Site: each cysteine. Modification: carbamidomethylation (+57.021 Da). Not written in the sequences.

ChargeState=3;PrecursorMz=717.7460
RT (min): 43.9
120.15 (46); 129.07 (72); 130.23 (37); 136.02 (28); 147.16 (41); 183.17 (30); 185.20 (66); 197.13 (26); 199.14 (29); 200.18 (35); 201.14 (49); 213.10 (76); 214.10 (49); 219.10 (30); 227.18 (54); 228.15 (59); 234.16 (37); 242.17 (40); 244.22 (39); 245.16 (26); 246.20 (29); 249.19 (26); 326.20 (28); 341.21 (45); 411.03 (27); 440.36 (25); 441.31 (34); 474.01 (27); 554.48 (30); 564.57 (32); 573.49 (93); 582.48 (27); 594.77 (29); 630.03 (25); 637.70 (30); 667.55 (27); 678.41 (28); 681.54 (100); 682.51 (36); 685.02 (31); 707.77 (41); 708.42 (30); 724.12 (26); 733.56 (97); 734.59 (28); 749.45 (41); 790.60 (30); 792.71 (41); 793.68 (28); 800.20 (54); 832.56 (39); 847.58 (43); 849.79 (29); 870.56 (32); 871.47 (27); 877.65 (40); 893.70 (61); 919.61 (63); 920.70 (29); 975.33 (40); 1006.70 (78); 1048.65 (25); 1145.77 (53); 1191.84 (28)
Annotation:
147.16: y1 +K
246.20: y2 +V
832.56: y8
919.61: y9 +S
1048.65: y10 +E
1145.77: y11 +P
573.49: y11++
630.03: y12++ +L
242.17: b2 +KI
582.48: b5 +NIL
681.54: b6 +V
341.21: b6++
893.70: b8 +PD
1006.70: b9 +L
678.41: y13-H2O++
682.51: b6 13C
920.70: y9 13C
Sequences that fit:
- KINILVPDLPESISDATVVK	99%
Mods: none
Precursor mass error: -1.7 ppm
Matched intensity: 31%
Cleavages seen: 10 of 19
Observed mass: 2150.216 Da
Order not fixed by the main ion series: K1-I2, N3-L5, P7-D8, I13-V18

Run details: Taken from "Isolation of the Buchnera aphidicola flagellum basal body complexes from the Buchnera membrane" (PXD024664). Sample origin: Buchnera aphidicola str. APS (Acyrthosiphon pisum). Tests a procedure to isolate flagellum basal body complexes from the membrane of the aphid endosymbiont Buchnera aphidicola. Samples were taken at five successive purification steps (lysate, pH 10, first spin, third spin, final pellet) and analysed by proteomics to follow the enrichment of flagellum-related proteins. Conditions of this sample: strain: APS (symbiont of Acyrthosiphon pisum); material: Buchnera cells isolated from pea aphids; host: Acyrthosiphon pisum line LSR1, 4th instar. The peptides come from proteins digested with trypsin. Acquisition was done on Orbitrap Fusion. Fragment m/z values are accurate only to about 0.5.